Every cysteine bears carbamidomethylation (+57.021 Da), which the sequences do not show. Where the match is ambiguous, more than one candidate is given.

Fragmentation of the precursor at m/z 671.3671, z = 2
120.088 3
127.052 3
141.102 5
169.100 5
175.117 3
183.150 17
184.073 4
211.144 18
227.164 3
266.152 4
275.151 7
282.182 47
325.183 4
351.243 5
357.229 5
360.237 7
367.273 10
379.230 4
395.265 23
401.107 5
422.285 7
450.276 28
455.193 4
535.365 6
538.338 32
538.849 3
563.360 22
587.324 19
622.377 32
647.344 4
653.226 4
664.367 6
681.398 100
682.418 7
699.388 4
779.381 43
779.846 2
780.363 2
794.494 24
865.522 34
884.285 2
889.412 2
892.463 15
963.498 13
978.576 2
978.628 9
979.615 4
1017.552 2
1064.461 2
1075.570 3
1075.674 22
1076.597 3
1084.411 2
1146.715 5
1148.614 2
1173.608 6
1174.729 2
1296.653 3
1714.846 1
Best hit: none found
Precursor neutral mass: 1340.720 Da

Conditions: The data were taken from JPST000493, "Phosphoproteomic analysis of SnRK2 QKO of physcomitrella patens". The study looks for phosphoproteins that act downstream of SnRK2 protein kinases in abscisic acid (ABA) signalling in the moss Physcomitrella patens. Phosphoproteomes of a SnRK2 quadruple knockout mutant were measured by label-free LC-MS/MS, presumably alongside wild type. The digestion used trypsin. Instrument | TripleTOF 5600.